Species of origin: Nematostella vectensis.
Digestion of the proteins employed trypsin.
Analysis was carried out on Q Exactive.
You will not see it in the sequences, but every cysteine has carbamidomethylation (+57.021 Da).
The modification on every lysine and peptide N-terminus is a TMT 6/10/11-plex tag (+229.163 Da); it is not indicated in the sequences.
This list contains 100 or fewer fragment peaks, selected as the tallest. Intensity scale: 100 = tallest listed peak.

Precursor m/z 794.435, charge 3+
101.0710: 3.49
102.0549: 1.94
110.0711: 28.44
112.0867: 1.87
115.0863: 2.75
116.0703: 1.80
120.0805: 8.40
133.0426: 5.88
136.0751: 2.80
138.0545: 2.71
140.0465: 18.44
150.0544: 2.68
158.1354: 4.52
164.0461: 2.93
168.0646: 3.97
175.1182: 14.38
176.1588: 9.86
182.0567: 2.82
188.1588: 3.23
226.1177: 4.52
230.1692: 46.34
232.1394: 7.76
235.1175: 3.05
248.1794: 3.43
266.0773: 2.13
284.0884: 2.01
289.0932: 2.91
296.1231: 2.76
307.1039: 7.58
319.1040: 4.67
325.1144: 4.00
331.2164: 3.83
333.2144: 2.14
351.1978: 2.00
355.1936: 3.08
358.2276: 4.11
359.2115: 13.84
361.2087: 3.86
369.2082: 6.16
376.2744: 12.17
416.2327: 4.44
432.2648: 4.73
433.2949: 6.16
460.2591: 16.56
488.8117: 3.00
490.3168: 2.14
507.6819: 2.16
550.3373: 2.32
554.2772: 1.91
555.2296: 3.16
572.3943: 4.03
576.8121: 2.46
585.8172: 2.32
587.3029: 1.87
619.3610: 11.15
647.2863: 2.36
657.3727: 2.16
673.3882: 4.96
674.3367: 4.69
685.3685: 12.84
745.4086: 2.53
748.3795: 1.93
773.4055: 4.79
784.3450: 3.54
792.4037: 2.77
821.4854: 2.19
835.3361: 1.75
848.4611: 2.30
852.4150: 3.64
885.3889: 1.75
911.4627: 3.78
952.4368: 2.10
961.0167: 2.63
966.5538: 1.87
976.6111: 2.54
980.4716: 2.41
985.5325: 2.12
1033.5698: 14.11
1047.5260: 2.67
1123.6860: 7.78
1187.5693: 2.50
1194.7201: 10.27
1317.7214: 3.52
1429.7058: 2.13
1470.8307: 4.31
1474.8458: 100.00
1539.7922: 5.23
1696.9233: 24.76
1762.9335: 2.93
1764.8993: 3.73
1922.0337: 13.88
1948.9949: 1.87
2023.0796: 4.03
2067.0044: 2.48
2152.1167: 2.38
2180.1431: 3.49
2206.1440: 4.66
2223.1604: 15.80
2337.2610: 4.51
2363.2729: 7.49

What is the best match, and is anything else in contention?
ETPQPEFEAFKGEGK
Est. probability: 99%

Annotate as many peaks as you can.
whole tag	230.17
y11	1696.92
b2	460.26
y13	1922.03
b1	359.21
b4	685.37
y1	376.27
y4	619.36
y7	1194.72
immonium F	120.08
y6	1123.69
y2	433.29
a2	432.26
y9	1470.83
y14	2023.08
a1	331.22
b6	911.46
immonium Q	101.07
y5++	488.81
b11	1762.93
y5	976.61
b8	1187.57
a4	657.37
immonium E	102.05
b13	1948.99

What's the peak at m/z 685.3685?
m/z 685.3685 = b4; the first 4 residues (ETPQ), charge 1+.

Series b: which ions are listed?
b1, b2, b4, b6, b8, b11 and b13.